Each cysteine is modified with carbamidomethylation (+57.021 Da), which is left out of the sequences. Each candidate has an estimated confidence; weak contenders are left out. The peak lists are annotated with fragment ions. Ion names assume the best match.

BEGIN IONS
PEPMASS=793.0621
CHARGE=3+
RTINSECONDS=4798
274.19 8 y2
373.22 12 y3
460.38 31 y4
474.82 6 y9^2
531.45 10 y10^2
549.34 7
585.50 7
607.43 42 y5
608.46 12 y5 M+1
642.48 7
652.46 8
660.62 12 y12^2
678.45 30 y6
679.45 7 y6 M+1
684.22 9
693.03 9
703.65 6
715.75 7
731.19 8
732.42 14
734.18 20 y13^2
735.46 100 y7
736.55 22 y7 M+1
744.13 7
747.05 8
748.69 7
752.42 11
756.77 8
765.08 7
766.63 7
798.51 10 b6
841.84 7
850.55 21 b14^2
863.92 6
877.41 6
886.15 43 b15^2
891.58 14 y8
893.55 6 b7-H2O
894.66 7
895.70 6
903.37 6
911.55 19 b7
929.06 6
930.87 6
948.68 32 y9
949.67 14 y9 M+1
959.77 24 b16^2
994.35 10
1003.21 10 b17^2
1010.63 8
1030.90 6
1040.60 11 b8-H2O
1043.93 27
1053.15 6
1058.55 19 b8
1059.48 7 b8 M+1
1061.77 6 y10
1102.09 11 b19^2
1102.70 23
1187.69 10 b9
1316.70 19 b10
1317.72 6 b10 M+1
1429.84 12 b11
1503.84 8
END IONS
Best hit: FTEEYQLFEELGK(fo)GAFSVVR
Posterior probability: 90%
Chemical formula: C110H161N25O34
Monoisotopic mass: 2376.1638 Da
Mass error: +0.3 ppm
Intensity explained: 69%
Cleavages seen: 14 of 19
Precursor neutral mass: 2376.164 Da
Order not fixed by the main ion series: F1-Q6

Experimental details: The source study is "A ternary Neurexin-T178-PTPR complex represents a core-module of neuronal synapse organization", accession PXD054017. The study covers Mus musculus and Rattus norvegicus. Experimental condition: material: brain membrane fraction; treatment: affinity purification with anti-RTN4R; method: Orbitrap Elite, CID top10. Proteolytic enzyme: trypsin. Fragment tolerance: 0.5 m/z.